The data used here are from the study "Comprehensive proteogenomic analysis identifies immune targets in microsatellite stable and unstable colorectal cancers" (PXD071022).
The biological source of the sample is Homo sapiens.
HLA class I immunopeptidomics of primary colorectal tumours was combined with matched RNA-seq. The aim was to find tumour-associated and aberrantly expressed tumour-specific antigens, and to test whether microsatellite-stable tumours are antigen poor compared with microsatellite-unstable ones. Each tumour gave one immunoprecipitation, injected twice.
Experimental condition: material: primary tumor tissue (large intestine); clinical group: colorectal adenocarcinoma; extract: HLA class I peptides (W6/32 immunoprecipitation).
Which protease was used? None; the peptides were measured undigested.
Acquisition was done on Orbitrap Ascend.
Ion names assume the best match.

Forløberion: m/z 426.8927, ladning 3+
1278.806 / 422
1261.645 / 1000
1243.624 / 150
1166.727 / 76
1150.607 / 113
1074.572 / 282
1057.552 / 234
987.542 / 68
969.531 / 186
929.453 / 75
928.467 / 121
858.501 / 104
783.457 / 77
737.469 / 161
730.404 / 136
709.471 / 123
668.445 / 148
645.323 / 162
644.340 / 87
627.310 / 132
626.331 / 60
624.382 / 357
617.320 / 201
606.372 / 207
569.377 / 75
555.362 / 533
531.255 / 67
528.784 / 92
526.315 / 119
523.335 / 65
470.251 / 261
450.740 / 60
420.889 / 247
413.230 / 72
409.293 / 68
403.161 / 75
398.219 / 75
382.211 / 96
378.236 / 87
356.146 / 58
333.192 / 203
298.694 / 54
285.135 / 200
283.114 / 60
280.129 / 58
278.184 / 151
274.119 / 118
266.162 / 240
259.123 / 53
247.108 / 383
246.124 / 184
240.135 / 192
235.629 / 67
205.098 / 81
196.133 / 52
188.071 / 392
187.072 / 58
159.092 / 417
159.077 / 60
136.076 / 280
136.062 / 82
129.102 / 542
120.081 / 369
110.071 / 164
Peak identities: [(159.092, "immonium W"), (120.081, "immonium F"), (1074.572, "b8"), (136.076, "immonium Y"), (470.251, "y3"), (420.889, "precursor-H2O^3"), (1057.552, "b8-NH3"), (333.192, "y2"), (617.320, "y4"), (969.531, "y7-H2O"), (110.071, "immonium H"), (645.323, "b5-NH3"), (730.404, "y5"), (928.467, "b7-H2O"), (526.315, "int(KLFH)"), (274.119, "b2-H2O"), (1150.607, "y8"), (858.501, "y6"), (528.784, "b8-H2O^2"), (644.340, "b5-H2O"), (205.098, "y1"), (403.161, "b3-H2O"), (929.453, "b7-NH3"), (398.219, "int(LFH)"), (413.230, "int(FHK)"), (987.542, "y7"), (235.629, "y3^2"), (531.255, "b4-H2O")]
Assignment: QYEKLFHKW (almost certain, 99%)
Modifications: none; Formula: C63H87N15O14; Matched intensity: 40%; Bond coverage: 8 of 8; From protein: Origin recognition complex subunit 2 (ORC2, Q13416); Position in protein: 293-301; Measured neutral mass: 1277.656 Da; Stretches of unproven order: none